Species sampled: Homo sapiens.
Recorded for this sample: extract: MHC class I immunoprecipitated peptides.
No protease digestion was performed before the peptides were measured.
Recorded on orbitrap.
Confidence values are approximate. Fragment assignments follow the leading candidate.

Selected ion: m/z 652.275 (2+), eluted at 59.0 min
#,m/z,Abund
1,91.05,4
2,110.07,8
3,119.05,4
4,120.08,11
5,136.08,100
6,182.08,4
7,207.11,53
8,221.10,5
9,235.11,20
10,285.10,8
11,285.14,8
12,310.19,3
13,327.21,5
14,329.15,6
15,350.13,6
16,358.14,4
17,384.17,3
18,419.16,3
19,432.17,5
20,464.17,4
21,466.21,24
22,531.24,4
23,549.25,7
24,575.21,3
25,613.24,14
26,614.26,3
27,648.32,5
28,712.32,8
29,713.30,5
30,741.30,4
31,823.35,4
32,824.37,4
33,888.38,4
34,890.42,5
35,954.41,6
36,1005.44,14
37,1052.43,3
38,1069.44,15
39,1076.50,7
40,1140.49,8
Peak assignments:
182.08 → y(1) +Y
329.15 → y(2) +F
466.21 → y(3) +H
613.24 → y(4) +M(ox)
712.32 → y(5) +V
954.41 → y(7) +NQ
1069.44 → y(8) +D
1140.49 → y(9) +A
235.11 → b(2) +YA
350.13 → b(3) +D
464.17 → b(4) +N
549.25 → y(4)-CH4SO
648.32 → y(5)-CH4SO
823.35 → y(6)-NH3
1005.44 → y(8)-CH4SO
1052.43 → y(8)-NH3
575.21 → b(5)-NH3
207.11 → a(2)
285.10 → int. M(ox)H
285.14 → int. HF
358.14 → int. DNQ
384.17 → int. VM(ox)H
432.17 → int. M(ox)HF
531.24 → int. VM(ox)HF
110.07 → imm(H)
120.08 → imm(F)
136.08 → imm(Y)
Suggested sequence: YADNQVM(ox)HFY (secure)
Mods: oxidation on M7 | Formula: C59H78N14O18S | Intensity explained: 86% | Cleavages seen: 9 of 9 | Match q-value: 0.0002 | Source protein: DNA polymerase epsilon catalytic subunit A (POLE, Q07864) | Position in protein: 1813-1822 | Protein's organism: Homo sapiens | Order taken from the database: none